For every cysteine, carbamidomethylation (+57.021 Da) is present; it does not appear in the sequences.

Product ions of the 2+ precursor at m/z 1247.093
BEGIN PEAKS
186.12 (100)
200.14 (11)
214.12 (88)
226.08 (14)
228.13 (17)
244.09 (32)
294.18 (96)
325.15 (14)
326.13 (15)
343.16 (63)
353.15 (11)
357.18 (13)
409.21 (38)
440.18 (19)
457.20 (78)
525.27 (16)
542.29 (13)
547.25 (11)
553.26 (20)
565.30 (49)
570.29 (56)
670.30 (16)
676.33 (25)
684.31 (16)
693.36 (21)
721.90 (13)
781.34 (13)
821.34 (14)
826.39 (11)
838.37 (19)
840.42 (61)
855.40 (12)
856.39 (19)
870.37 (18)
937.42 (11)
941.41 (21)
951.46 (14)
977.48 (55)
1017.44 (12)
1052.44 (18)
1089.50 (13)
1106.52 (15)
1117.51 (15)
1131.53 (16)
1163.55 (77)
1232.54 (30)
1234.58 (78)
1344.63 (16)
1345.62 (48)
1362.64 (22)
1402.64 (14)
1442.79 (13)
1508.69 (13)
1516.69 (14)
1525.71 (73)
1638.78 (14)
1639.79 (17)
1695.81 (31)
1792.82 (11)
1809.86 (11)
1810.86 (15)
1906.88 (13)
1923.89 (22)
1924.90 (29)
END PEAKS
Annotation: 294.18 [y2+ +FK], 409.21 [y3+ +D], 565.30 [y5+ +GV], 693.36 [y6+ +Q], 840.42 [y7+ +F], 977.48 [y8+ +H], 1106.52 [y9+ +E], 1163.55 [y10+ +G], 1234.58 [y11+ +A], 1362.64 [y12+ +Q], 1525.71 [y13+ +Y], 1638.78 [y14+ +L], 1695.81 [y15+ +G], 1809.86 [y16+ +N], 1923.89 [y17+ +N], 214.12 [b2+ +NV], 343.16 [b3+ +E], 457.20 [b4+ +N], 570.29 [b5+ +I], 855.40 [b8+ +NNG], 1516.69 [b14+], 676.33 [y6-NH3+], 1089.50 [y9-NH3+], 1344.63 [y12-H2O+], 1345.62 [y12-NH3+], 1508.69 [y13-NH3+], 1792.82 [y16-NH3+], 1906.88 [y17-NH3+], 325.15 [b3-H2O+], 326.13 [b3-NH3+], 440.18 [b4-NH3+], 553.26 [b5-NH3+], 781.34 [b7-NH3+], 838.37 [b8-NH3+], 951.46 [b9-NH3+], 186.12 [a2+], 542.29 [a5+], 200.14 [int. NI-CO], 226.08 [int. EN-H2O], 228.13 [int. NI], 244.09 [int. EN], 357.18 [int. ENI], 1639.79 [y14+ isotope], 1810.86 [y16+ isotope], 1924.90 [y17+ isotope]
Sequences that fit:
  NVENINNGLYQAGEHFQGVDFK (firm, 99%)
Elemental formula: C110H161N31O36
Bond coverage: 18 of 21
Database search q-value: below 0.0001
Protein's organism: Flavobacterium johnsoniae
Residues whose order the peaks leave open: N1-V2, G18-V19, F21-K22

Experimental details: The sample originates from Flavobacterium johnsoniae UW101. Conditions of this sample: strain: UW101; extract: SDS-PAGE gel bands, trypsin digest. The proteins had been digested by trypsin. MS/MS acquired on Orbitrap Fusion Lumos.